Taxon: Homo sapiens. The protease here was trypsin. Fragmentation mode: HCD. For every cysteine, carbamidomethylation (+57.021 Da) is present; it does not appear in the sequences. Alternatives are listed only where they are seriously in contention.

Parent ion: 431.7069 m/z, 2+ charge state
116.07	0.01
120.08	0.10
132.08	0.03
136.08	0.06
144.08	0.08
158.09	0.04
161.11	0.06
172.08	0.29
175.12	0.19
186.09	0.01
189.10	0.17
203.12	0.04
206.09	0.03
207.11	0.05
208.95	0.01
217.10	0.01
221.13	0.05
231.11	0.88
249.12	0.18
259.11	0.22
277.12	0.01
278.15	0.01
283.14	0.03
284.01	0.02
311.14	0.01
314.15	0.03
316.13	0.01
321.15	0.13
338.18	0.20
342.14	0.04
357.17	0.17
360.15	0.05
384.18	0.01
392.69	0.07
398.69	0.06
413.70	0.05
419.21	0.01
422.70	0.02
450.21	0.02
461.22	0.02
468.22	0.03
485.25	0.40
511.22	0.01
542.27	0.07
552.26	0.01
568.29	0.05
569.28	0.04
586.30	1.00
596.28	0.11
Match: [+42.0106]-SFTFYR (98%)
PTMs: acetylation on the N-terminus | Theoretical neutral mass: 861.4021 Da | Share of listed intensity explained: 53% | Bonds covered: 4 of 5 | Protein: Interleukin-36 receptor antagonist protein (IL36RN, Q9UBH0) | Protein's organism: Homo sapiens | Precursor neutral mass: 861.399 Da | Residues whose order the peaks leave open: S1-F2
Peaks accounted for: immonium F at 120.08 | immonium Y at 136.08 | y1-NH3+ at 158.09 | y1+ at 175.12 | a2+ at 249.12 | b2-H2O+ at 259.11 | b2+ at 277.12 | int. FY-CO at 283.14 | int. FY at 311.14 | y2-NH3+ at 321.15 | y2+ at 338.18 | b3-H2O+ at 360.15 | precursor-H2O++ at 422.70 | y3-NH3+ at 468.22 | y3+ at 485.25 | y4-H2O+ at 568.29 | y4-NH3+ at 569.28 | y4+ at 586.30